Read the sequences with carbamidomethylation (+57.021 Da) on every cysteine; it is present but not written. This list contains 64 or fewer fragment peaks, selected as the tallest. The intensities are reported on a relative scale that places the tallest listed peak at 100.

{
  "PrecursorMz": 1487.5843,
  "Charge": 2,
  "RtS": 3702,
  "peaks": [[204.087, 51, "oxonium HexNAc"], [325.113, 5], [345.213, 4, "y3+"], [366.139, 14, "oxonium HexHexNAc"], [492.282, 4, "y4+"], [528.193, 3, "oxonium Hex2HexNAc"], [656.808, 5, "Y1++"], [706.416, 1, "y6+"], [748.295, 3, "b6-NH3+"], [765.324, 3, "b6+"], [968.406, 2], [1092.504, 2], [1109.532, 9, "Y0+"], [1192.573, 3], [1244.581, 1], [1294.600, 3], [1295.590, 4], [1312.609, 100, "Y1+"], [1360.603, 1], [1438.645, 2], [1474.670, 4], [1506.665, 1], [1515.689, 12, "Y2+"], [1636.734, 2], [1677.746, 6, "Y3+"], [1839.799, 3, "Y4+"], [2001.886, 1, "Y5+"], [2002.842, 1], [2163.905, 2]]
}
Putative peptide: CN[Glycan:HexNAc2Hex9]ETLFPTK
Estimated probability: 90%
Modifications: an N-glycan of composition HexNAc2Hex9 on N2
Molecular formula: C118H192N14O71S
Error: -0.8 ppm
Precursor neutral mass: 2973.154 Da
Order not fixed by the main ion series: C1-E3, T4-L5, P7-K9

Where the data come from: This sample is of Drosophila melanogaster origin. Sample details: material: whole larvae lysate; extract: anti-Myc immunoprecipitation. The digestion used trypsin. These spectra were measured on Q Exactive.